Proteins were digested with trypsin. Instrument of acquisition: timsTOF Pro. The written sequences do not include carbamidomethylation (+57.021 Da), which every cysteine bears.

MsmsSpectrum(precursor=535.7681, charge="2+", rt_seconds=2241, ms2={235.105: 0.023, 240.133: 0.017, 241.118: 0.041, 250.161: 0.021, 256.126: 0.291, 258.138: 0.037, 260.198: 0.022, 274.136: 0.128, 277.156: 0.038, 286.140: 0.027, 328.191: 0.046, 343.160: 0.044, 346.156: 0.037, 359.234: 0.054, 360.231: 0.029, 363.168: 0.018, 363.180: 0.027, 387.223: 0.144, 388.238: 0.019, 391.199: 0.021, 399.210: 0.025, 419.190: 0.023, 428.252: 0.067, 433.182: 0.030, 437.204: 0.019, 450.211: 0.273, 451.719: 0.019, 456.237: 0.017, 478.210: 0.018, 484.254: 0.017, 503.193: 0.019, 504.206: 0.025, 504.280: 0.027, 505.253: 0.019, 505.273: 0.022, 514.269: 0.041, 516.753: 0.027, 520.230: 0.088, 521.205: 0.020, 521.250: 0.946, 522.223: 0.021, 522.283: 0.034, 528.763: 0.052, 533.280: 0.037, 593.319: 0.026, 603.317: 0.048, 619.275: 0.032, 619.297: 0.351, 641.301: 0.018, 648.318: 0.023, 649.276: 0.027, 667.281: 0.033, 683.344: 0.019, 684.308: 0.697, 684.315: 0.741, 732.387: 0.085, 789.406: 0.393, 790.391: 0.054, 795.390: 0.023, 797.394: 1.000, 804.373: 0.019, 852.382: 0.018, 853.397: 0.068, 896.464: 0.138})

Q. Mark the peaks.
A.
b3-H2O: 256.126
b3: 274.136
internal LY: 277.156
y3-NH3: 346.156
y3: 363.180
b4: 387.223
y4-NH3: 433.182
y4: 450.211
y5: 521.250
b6-H2O: 603.317
y6-NH3: 667.281
y6: 684.315
y7: 797.394
y8: 896.464

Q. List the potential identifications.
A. SSVLYASMGR
Assignment confidence: 99%

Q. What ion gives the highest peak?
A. The peak at m/z 797.394 belongs to y7, i.e. the last 7 residues (LYASMGR), charge 1+.

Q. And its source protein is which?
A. TonB-dependent receptor (BKM63_04855, A0A1J7BY14), residues 386 to 395; number of other genes with the same peptide: 1.

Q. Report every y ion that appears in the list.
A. y3, y4, y5, y6, y7 and y8.

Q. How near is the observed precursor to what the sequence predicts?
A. Referenced to the computed m/z of 535.7686, the error is -0.9 ppm.